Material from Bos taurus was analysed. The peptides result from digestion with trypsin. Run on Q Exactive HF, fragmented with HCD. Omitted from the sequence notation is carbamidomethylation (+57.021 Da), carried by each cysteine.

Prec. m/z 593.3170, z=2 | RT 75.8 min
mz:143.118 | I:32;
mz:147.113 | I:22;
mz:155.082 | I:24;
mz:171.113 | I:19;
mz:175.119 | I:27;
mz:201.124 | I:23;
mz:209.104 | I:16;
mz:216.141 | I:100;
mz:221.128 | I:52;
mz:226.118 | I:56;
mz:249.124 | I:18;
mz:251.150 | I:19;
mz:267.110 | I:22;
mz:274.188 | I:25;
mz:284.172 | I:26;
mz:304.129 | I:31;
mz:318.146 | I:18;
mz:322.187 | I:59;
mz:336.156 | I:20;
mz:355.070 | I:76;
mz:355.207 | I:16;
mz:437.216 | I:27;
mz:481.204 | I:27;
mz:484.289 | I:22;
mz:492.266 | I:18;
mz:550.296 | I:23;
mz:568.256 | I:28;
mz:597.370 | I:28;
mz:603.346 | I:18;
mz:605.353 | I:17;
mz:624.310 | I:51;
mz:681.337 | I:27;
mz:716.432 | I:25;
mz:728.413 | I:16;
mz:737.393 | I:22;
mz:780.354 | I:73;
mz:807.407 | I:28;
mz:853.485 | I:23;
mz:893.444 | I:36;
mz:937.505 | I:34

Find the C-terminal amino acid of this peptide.
Arginine [R].

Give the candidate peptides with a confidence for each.
TFSLLGFSGTR (high, 99%)

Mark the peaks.
a2	221.128
y6	624.310
y9	937.505
y1	175.119
y7	737.393
b3	336.156
b2	249.124
b3-H2O	318.146
Further peaks fit a co-eluting peptide: AVEHLDDLPGALSELSDLHAHK (4+, m/z 592.55): y1 147.113, b2 171.113, y2 284.172, y3 355.207, b4 437.216, y4 492.266, b5 550.296, y5 605.353, b7 780.354, y7 807.407